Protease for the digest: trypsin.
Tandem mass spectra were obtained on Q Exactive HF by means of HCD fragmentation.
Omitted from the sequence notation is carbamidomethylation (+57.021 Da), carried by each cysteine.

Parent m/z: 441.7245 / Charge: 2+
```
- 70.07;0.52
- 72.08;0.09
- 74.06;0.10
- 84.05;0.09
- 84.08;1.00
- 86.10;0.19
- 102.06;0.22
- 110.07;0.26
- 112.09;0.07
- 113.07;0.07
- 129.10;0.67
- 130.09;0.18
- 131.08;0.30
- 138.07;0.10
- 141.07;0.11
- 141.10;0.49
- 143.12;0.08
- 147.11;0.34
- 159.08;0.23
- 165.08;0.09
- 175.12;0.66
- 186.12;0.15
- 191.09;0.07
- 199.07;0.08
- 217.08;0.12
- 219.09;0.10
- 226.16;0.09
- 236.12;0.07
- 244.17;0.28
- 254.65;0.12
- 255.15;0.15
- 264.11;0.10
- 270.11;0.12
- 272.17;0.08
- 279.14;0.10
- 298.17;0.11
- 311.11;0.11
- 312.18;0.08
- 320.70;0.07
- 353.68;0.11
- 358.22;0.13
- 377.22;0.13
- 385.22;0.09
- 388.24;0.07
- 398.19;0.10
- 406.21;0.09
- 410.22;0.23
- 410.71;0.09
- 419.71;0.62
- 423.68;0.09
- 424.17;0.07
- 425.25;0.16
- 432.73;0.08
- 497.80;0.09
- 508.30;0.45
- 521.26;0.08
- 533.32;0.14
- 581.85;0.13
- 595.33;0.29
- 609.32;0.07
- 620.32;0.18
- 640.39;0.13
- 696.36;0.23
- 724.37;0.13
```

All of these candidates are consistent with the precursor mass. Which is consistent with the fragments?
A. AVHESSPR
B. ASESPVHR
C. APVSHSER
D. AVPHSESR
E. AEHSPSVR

B: ASESPVHR. Compare the matched b and y ions: 3 for A, 9 for B, 2 for C, 2 for D and 2 for E.

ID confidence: very high
Fragment annotation:
- y1 +R, 175.12
- y2 +H, 312.18
- y4 +PV, 508.30
- y4^2, 254.65
- y5 +S, 595.33
- y5^2, 298.17
- y6 +E, 724.37
- y7^2 +S, 406.21
- b2 +AS, 159.08
- y6-18^2, 353.68
- b2-18, 141.07
- b3-18, 270.11
- a2, 131.08
- immonium P, 70.07
- immonium V, 72.08
- immonium E-18, 84.05
- immonium E, 102.06
- immonium H, 110.07
- immonium R-17, 112.09